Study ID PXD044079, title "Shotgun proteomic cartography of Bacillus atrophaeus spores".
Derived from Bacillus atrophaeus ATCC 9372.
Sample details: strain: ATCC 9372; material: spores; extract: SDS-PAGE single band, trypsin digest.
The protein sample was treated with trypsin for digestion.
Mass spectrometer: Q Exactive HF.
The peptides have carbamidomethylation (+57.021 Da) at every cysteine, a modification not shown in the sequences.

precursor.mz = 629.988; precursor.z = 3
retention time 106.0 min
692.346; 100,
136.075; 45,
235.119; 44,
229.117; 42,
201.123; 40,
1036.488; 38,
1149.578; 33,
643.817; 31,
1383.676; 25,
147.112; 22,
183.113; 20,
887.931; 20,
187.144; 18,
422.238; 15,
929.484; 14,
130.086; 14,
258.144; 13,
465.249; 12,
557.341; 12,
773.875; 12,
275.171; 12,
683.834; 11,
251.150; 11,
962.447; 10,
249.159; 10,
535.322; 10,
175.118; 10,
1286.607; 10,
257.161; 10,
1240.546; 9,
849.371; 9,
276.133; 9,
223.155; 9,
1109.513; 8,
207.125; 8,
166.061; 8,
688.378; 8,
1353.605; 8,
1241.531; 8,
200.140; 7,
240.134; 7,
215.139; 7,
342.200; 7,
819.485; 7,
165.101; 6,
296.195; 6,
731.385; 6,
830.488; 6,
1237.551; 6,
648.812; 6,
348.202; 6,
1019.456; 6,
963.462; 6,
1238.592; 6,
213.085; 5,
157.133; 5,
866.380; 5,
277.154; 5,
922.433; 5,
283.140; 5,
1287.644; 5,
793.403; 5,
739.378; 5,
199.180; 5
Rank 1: IDLYPHINEEELFQK (confidence 0.99)
Mods: none
Molecular formula: C87H130N20O27
Theoretical neutral mass: 1886.9414 Da
Share of listed intensity explained: 69%
Protein: NAD(FAD) dehydrogenase (BATR1942_12820, A0ABM5M085)
Taxon: Bacillus atrophaeus
Observed mass: 1886.942 Da
Residues the ladder does not order: N8-E9
Peak labels: 147.112 -> y(1) +K; 275.171 -> y(2) +Q; 422.238 -> y(3) +F; 535.322 -> y(4) +L; 793.403 -> y(6) +EE; 1036.488 -> y(8) +NE; 1149.578 -> y(9) +I; 643.817 -> y(10)^2+ +H; 1383.676 -> y(11) +P; 692.346 -> y(11)^2+; 773.875 -> y(12)^2+ +Y; 887.931 -> y(14)^2+ +DL; 229.117 -> b(2) +ID; 342.200 -> b(3) +L; 739.378 -> b(6) +YPH; 130.086 -> y(1)-NH3; 257.161 -> y(2)-H2O; 258.144 -> y(2)-NH3; 1019.456 -> y(8)-NH3; 683.834 -> y(11)-NH3^2+; 201.123 -> a(2); 207.125 -> int PH-CO; 223.155 -> int HI-CO; 235.119 -> int PH; 249.159 -> int LY-CO; 251.150 -> int HI; 276.133 -> int FQ; 277.154 -> int LY; 348.202 -> int PHI; 136.075 -> imm(Y)